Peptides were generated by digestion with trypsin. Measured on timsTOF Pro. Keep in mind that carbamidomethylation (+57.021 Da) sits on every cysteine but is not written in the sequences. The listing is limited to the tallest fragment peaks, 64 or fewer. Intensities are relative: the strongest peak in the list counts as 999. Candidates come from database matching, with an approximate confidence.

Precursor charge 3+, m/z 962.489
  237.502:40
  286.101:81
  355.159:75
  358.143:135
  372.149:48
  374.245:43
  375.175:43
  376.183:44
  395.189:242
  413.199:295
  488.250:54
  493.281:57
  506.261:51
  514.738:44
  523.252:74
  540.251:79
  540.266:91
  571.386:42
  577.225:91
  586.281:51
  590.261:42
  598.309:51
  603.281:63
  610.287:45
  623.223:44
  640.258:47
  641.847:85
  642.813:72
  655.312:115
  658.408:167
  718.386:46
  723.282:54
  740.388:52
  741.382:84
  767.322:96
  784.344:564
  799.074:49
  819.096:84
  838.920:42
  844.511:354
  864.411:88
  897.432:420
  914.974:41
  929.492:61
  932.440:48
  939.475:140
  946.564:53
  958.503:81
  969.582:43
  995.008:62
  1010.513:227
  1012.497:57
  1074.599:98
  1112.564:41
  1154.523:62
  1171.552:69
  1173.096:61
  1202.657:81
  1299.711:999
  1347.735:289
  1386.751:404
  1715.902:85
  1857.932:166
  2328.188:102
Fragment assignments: {"int PQE": 355.159, "int QNE": 372.149, "b4-H2O": 395.189, "b4": 413.199, "int ICLT": 488.250, "b5-H2O": 523.252, "y5": 571.386, "y12-NH3^2": 641.847, "y6": 658.408, "b7-NH3": 767.322, "b7": 784.344, "y8": 844.511, "b8": 897.432, "y18^2": 995.008, "b9": 1010.513, "y10": 1074.599, "y21^2": 1173.096, "y11": 1202.657, "y12": 1299.711, "y13": 1386.751, "y16": 1715.902, "y17-H2O": 1857.932}
Leading candidate: [Gln->pyro-Glu]-QSITQNELICLTDSPQETSVSLTLPK 99%
Modified residues: cyclisation to pyroglutamate on the N-terminus | Calculated monoisotopic mass: 2884.4376 Da | Intensity explained: 62% | Bonds covered: 13 of 25 | Stretches of unproven order: Q1-T4, N6-E7, L11-D13, E17-T18, S19-V20, L22-K26